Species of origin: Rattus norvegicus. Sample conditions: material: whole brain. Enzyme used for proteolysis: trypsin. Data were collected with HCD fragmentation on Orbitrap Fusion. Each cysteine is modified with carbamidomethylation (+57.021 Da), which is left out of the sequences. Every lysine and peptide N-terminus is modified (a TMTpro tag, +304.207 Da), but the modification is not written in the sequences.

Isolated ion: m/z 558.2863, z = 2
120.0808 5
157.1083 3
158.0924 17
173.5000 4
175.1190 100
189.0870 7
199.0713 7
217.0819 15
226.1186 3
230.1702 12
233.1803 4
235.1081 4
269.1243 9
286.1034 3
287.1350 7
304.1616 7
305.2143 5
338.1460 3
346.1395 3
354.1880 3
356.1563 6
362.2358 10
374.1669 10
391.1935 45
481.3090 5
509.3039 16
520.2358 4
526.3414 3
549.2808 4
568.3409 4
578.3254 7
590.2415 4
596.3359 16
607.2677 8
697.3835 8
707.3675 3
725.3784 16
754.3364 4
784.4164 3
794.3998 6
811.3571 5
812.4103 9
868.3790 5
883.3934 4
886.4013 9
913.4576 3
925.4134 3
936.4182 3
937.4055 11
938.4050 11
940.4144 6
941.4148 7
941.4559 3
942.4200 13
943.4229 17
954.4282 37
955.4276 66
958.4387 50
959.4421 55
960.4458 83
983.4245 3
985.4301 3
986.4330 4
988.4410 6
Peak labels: y1 at 175.1190, y2 at 304.1616, y3 at 391.1935, y4 at 520.2358, y5 at 607.2677, y6 at 754.3364, b1 at 362.2358, b2 at 509.3039, b3 at 596.3359, b4 at 725.3784, b5 at 812.4103, b6 at 941.4559, y1-18 at 157.1083, y1-17 at 158.0924, y2-17 at 287.1350, y3-17 at 374.1669, y5-17 at 590.2415, b3-18 at 578.3254, b4-18 at 707.3675, b5-18 at 794.3998, a2 at 481.3090, a3 at 568.3409, a4 at 697.3835, a5 at 784.4164, a6 at 913.4576, precursor-18^2 at 549.2808, imm(F) at 120.0808, whole tag at 305.2143
Proposed sequence: GFSESER
Match probability: 99%
Precursor mass error: +0.1 ppm; Intensity explained: 40%; Bond coverage: 6 of 6; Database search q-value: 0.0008; Species: Rattus norvegicus; Precursor neutral mass: 1114.558 Da; Stretches of unproven order: none